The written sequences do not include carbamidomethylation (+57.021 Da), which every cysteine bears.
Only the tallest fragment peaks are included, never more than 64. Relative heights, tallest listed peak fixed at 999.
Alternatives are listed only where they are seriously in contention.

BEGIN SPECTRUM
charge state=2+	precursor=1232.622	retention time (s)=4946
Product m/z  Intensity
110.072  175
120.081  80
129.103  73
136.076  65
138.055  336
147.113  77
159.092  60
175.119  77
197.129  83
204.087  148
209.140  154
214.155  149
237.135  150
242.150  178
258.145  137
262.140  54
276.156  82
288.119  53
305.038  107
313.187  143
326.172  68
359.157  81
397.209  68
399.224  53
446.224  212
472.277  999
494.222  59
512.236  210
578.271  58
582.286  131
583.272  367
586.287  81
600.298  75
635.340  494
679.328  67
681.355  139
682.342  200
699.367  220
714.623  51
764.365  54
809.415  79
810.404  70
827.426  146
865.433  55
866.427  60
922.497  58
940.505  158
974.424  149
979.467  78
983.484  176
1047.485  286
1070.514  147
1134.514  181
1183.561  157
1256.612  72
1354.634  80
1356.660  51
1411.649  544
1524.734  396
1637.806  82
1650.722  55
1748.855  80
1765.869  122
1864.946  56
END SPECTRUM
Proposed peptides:
1) QLATDAVQILGGNGFNTEYPVEK [99%]
Modified residues: none
Formula: C109H170N28O37
Monoisotopic mass: 2463.2282 Da
Matched intensity: 67%
Bonds covered: 15 of 22
Species: Homo sapiens
Measured neutral mass: 2463.229 Da
Marked peaks: 120.081 F immonium, 129.103 y1-H2O, 136.076 Y immonium, 147.113 y1, 197.129 PV internal, 214.155 a2, 242.150 b2, 258.145 y2-H2O, 276.156 y2, 288.119 ATD internal, 313.187 b3, 326.172 PVE internal, 359.157 ATDA internal, 397.209 b4-NH3, 472.277 y4, 512.236 b5-NH3, 582.286 b6-H2O, 583.272 b6-NH3, 600.298 b6, 635.340 y5, 681.355 b7-H2O, 682.342 b7-NH3, 699.367 b7, 809.415 b8-H2O, 810.404 b8-NH3, 827.426 b8, 865.433 y7, 922.497 b9-H2O, 940.505 b9, 979.467 y8, 1183.561 y10, 1354.634 y12, 1411.649 y13, 1524.734 y14, 1637.806 y15, 1748.855 y16-NH3, 1765.869 y16, 1864.946 y17

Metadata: Material from Homo sapiens was analysed. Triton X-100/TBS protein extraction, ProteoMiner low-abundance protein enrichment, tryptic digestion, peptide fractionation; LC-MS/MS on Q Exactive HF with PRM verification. Sample conditions: material: kidney tissue; method: LC-MS/MS, Q Exactive HF. The method of fragmentation was HCD.